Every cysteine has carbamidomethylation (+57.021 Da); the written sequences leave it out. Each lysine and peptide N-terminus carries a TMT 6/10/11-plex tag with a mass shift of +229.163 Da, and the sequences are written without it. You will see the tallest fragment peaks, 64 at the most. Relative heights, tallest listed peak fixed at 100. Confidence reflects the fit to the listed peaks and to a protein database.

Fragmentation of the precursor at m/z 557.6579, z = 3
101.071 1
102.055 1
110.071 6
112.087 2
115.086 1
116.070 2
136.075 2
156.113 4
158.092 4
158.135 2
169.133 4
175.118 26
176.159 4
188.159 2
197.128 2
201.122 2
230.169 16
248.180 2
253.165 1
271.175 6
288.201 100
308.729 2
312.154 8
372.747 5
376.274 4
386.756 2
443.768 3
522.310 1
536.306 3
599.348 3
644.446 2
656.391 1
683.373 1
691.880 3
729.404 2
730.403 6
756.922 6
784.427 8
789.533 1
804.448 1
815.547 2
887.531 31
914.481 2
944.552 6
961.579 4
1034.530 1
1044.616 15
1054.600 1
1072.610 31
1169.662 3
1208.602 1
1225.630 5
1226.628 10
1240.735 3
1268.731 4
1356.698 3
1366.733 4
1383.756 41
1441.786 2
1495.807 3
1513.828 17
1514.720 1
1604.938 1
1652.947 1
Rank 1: GKQDGQPVDIR
Confidence: 99%
Modified residues: only the fixed ones; Elemental formula: C66[13C]8H125N19[15N]2O22; Monoisotopic mass: 1669.9517 Da; Bond coverage: 9 of 10; Source protein: DNA helicase (NEMVEDRAFT_v1g238226, A7RH48); Residues: 553-563
Peaks accounted for: 101.071: imm(Q); 112.087: imm(R-NH3); 158.092: y1-NH3; 169.133: int(PV-CO); 175.118: y1; 197.128: int(PV); 230.169: whole tag; 271.175: y2-NH3; 288.201: y2; 312.154: int(PVD); 386.756: b3^2+; 599.348: y5; 644.446: b2; 683.373: b9-H2O^2+; 784.427: y7; 887.531: b4; 944.552: b5; 1044.616: a6; 1054.600: b6-H2O; 1072.610: b6; 1169.662: b7; 1240.735: a8; 1268.731: b8; 1366.733: b9-NH3; 1383.756: b9

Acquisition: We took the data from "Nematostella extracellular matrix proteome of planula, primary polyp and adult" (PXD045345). Sample species: Nematostella vectensis. Proteins were proteolysed with trypsin. MS/MS acquired on Q Exactive.